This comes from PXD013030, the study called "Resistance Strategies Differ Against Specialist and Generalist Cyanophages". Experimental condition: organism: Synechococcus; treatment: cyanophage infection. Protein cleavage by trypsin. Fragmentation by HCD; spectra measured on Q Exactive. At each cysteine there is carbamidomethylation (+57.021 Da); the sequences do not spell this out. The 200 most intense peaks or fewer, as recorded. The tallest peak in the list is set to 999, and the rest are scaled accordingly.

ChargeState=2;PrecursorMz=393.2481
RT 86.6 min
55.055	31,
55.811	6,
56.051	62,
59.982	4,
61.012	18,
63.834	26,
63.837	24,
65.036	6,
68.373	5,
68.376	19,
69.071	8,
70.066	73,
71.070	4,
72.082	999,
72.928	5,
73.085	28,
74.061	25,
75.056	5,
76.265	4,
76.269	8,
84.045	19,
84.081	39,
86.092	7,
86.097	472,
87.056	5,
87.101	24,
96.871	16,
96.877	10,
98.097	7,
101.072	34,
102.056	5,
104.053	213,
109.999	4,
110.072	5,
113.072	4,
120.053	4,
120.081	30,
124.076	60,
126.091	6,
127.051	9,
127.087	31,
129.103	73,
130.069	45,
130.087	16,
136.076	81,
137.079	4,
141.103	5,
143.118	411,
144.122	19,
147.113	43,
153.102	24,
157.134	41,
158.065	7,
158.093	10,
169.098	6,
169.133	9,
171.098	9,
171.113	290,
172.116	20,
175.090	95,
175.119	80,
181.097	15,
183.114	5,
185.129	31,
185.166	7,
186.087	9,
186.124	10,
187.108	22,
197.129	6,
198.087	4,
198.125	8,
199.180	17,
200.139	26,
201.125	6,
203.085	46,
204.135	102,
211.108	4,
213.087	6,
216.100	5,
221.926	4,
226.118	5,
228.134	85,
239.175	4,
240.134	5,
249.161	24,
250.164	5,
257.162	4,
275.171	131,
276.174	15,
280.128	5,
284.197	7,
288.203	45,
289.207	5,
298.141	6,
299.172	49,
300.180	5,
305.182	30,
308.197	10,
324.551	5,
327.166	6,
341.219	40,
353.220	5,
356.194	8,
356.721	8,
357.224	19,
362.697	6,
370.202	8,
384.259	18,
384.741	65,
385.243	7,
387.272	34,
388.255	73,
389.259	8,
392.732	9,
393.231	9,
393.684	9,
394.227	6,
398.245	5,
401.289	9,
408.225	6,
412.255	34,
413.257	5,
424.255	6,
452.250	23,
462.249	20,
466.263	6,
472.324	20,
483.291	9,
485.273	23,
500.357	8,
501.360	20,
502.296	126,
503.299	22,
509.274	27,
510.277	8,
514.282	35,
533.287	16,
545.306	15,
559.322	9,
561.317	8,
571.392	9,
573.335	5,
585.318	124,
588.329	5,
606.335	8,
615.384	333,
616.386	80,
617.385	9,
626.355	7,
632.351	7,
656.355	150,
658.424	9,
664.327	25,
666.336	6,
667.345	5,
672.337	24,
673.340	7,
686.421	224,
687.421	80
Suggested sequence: VALNIAGK, probability 99%
Molecular formula: C35H64N10O10; Calculated monoisotopic mass: 784.4807 Da; Mass error: +1.2 ppm; Explained intensity: 64%; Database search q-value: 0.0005
Identified fragments:
  72.082 imm. V
  73.085 imm. V M+1
  84.081 imm. K-NH3
  86.097 imm. L/I
  87.056 imm. N
  87.101 imm. L/I M+1
  129.103 y1-H2O
  130.087 y1-NH3
  143.118 a2
  144.122 a2 M+1
  147.113 y1
  153.102 b2-H2O
  157.134 internal AL-CO
  171.113 b2
  172.116 b2 M+1
  185.129 internal AL
  186.124 y2-H2O
  187.108 y2-NH3
  200.139 internal LN-CO
  204.135 y2
  228.134 internal LN
  257.162 y3-H2O
  275.171 y3
  276.174 y3 M+1
  284.197 b3
  299.172 internal ALN
  308.197 y6 2+
  341.219 internal LNI
  356.194 internal NIAG
  388.255 y4
  389.259 y4 M+1
  412.255 internal ALNI
  413.257 internal ALNI M+1
  485.273 y5-NH3
  502.296 y5
  503.299 y5 M+1
  615.384 y6
  616.386 y6 M+1
  617.385 y6 M+2
  686.421 y7
  687.421 y7 M+1
Looks chimeric with: QSVALLR (2+), giving y1 175.119, b2 216.100, y2 288.203, y3 401.289, y4 472.324, y5 571.392, y6 658.424